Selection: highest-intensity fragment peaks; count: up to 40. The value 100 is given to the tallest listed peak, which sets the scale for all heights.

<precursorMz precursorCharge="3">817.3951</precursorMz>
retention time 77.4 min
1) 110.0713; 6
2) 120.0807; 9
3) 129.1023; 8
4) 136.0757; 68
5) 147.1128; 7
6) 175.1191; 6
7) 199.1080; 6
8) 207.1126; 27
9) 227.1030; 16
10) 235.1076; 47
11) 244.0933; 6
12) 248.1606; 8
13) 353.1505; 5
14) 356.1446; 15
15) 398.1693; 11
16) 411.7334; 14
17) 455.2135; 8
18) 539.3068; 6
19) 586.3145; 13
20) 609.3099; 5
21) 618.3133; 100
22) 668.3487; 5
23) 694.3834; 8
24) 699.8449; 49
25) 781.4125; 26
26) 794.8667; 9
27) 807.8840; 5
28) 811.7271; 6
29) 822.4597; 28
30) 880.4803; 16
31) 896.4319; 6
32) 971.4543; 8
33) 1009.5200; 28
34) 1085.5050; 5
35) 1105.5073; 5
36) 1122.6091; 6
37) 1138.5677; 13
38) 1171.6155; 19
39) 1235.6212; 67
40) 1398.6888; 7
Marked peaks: 822.4597 -> y7, 1009.5200 -> b9, 411.7334 -> y7²⁺, 120.0807 -> imm. F, 971.4543 -> y8, 539.3068 -> y4, 110.0713 -> imm. H, 1122.6091 -> b10, 811.7271 -> p-NH3³⁺, 896.4319 -> b8, 175.1191 -> y1, 1085.5050 -> y9
Match: FGPDTQHLILNENC[Methylthio]PSVHNLR
Certainty: fairly high
Modified residues: methylthio (MMTS) blocking on C14
Molecular formula: C105H164N32O32S2
Monoisotopic mass: 2449.1631 Da
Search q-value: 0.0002
Another precursor seems to contribute: SFYPEEVSSM[Oxidation]VLTK [z=2] - 147.1128 -> y1, 235.1076 -> b2, 248.1606 -> y2, 398.1693 -> b3, 694.3834 -> y6, 781.4125 -> y7, 880.4803 -> y8, 1138.5677 -> y10, 1235.6212 -> y11, 1398.6888 -> y12

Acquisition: Material from Rattus norvegicus was analysed. The sample: strain: BXH6 recombinant inbred; material: liver; genotype: wild type. Digestion protease: trypsin. The spectra come from Orbitrap Exploris 480, and fragmentation was by HCD.